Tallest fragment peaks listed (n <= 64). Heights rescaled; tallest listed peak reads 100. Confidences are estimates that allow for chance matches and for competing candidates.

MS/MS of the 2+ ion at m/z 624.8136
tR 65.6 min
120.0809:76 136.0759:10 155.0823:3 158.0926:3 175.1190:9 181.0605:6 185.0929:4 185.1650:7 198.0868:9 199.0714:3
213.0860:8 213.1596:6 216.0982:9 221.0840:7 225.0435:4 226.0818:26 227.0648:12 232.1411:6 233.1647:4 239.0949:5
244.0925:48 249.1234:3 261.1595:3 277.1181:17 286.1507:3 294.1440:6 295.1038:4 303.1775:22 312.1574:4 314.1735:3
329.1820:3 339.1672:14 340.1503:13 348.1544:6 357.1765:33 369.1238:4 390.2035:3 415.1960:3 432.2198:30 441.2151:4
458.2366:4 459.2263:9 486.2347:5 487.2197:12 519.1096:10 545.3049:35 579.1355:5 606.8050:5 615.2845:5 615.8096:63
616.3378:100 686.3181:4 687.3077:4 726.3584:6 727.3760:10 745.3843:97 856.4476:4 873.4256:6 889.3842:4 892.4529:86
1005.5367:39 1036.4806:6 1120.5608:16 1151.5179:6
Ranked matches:
1. QDLFEAIEAGR (near certain, 99%)
Molecular formula: C54H85N15O19 | Bond coverage: 10 of 10 | Residues the ladder does not order: none
Ion assignments: 175.1190: y1 +R | 232.1411: y2 +G | 303.1775: y3 +A | 432.2198: y4 +E | 545.3049: y5 +I | 616.3378: y6 +A | 745.3843: y7 +E | 892.4529: y8 +F | 1005.5367: y9 +L | 1120.5608: y10 +D | 244.0925: b2 +QD | 357.1765: b3 +L | 158.0926: y1-NH3 | 286.1507: y3-NH3 | 415.1960: y4-NH3 | 727.3760: y7-H2O | 226.0818: b2-H2O | 227.0648: b2-NH3 | 339.1672: b3-H2O | 340.1503: b3-NH3 | 486.2347: b4-H2O | 487.2197: b4-NH3 | 686.3181: b6-H2O | 216.0982: a2 | 329.1820: a3 | 615.8096: p-H2O^2 | 233.1647: internal LF-CO | 249.1234: internal FE-CO | 261.1595: internal LF | 277.1181: internal FE | 314.1735: internal EAI | 348.1544: internal FEA | 390.2035: internal LFE | 120.0809: imm(F)

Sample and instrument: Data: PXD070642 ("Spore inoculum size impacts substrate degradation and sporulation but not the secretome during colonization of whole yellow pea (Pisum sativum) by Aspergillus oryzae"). Species in the dataset: Lathyrus oleraceus and Aspergillus oryzae RIB40. Recorded for this sample: material: aqueous extract of colonized pea; time: 7 days; medium: whole yellow pea (solid-state fermentation). Enzyme: trypsin. Spectra from Orbitrap Exploris 480.